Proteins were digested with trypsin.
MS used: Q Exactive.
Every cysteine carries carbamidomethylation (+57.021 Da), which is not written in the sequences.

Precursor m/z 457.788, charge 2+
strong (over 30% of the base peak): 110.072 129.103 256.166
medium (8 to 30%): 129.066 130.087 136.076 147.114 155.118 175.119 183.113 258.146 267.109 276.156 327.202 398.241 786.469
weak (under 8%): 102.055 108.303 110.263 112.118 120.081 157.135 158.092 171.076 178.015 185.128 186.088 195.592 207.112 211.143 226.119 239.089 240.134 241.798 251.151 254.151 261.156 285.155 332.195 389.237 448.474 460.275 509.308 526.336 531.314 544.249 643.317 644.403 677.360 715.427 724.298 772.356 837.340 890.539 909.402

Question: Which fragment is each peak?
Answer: 147.114 [y1], 276.156 [y2], 389.237 [y3], 460.275 [y4], 531.314 [y5], 644.403 [y6], 715.427 [y7], 786.469 [y8], 526.336 [b6], 129.103 [y1-18], 130.087 [y1-17], 258.146 [y2-18], 183.113 [b2-17], 254.151 [b3-17], 509.308 [b6-17], 256.166 [internal AAI], 327.202 [internal AAIA], 102.055 [imm(E)]

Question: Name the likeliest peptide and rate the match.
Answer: KAAIAAIEK 99%

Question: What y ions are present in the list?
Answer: y1, y2, y3, y4, y5, y6, y7 and y8.

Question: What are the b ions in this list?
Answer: b6.

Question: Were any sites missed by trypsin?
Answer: Missed cleavage count: 1; located after K1.

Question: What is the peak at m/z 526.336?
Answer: Assignment for m/z 526.336: b6, i.e. the first 6 residues (KAAIAA), charge 1+.